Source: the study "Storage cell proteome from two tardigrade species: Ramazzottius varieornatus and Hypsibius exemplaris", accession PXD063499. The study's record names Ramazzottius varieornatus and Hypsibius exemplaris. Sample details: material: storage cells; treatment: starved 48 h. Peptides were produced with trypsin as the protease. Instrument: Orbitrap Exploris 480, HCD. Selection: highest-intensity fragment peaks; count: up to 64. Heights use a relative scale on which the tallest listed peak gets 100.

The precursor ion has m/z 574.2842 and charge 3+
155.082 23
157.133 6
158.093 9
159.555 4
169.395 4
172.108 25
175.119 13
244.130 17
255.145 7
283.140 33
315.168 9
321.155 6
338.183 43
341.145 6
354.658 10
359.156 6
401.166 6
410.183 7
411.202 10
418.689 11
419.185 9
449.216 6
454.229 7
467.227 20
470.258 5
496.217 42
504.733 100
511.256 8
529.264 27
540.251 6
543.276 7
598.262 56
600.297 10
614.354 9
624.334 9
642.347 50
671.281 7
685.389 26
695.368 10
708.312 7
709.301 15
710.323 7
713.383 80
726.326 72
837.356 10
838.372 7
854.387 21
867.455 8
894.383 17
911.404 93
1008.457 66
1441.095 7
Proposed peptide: KDDLGLAPGQQMEYR
Confidence: almost certain, 99%
Next best: none found
Mods: none; Molecular formula: C73H117N21O25S; Mass error: +3.3 ppm; Species: Ramazzottius varieornatus
What each peak is:
175.119: y(1)
338.183: y(2)
467.227: y(3)
598.262: y(4)
726.326: y(5)
854.387: y(6)
911.404: y(7)
1008.457: y(8)
504.733: y(8)^2
540.251: y(9)^2
244.130: b(2)
359.156: b(3)
529.264: b(5)
642.347: b(6)
713.383: b(7)
867.455: b(9)
158.093: y(1)-NH3
321.155: y(2)-NH3
449.216: y(3)-H2O
708.312: y(5)-H2O
709.301: y(5)-NH3
354.658: y(5)-H2O^2
837.356: y(6)-NH3
418.689: y(6)-H2O^2
419.185: y(6)-NH3^2
894.383: y(7)-NH3
496.217: y(8)-NH3^2
341.145: b(3)-H2O
454.229: b(4)-H2O
511.256: b(5)-H2O
624.334: b(6)-H2O
695.368: b(7)-H2O
614.354: a(6)
685.389: a(7)
155.082: PG internal
283.140: PGQ internal
401.166: DDLG internal
411.202: PGQQ internal
671.281: PGQQME internal